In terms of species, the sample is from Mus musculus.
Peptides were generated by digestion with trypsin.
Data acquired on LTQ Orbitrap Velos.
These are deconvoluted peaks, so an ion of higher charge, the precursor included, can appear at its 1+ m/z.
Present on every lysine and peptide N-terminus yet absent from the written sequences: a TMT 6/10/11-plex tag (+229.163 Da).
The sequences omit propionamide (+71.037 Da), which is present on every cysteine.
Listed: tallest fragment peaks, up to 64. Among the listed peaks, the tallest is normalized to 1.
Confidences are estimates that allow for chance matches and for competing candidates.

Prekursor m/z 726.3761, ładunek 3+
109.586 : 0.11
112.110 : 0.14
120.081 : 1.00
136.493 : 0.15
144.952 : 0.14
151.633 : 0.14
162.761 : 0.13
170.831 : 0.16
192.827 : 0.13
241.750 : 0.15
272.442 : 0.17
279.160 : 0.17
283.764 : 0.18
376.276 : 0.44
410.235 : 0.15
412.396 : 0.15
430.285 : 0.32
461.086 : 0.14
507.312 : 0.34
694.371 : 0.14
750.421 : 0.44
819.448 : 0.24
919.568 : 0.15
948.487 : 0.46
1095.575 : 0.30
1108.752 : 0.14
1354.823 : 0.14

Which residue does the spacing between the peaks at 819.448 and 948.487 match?
The gap amounts to 129.039; the matching residue is glutamate (E) at residue mass 129.043.

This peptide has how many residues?
Peptide length = 14 residues.

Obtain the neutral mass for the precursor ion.
2176.106 Da, calculated as (m/z − 1.00728) × 3.

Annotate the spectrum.
376.276,y1+
507.312,y2+
750.421,y4+
430.285,b2+
819.448,b5+
948.487,b6+
1095.575,b7+
120.081,immonium F

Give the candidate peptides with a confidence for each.
SIPYEEFFGQGWMK [secure, 99%]

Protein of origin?
Ras-specific guanine nucleotide-releasing factor 1 (Rasgrf1, P27671), residues 1045 to 1058; the same sequence is also encoded elsewhere (other genes: 1).

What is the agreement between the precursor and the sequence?
m/z (calc) = 726.3762; error = -0.2 ppm.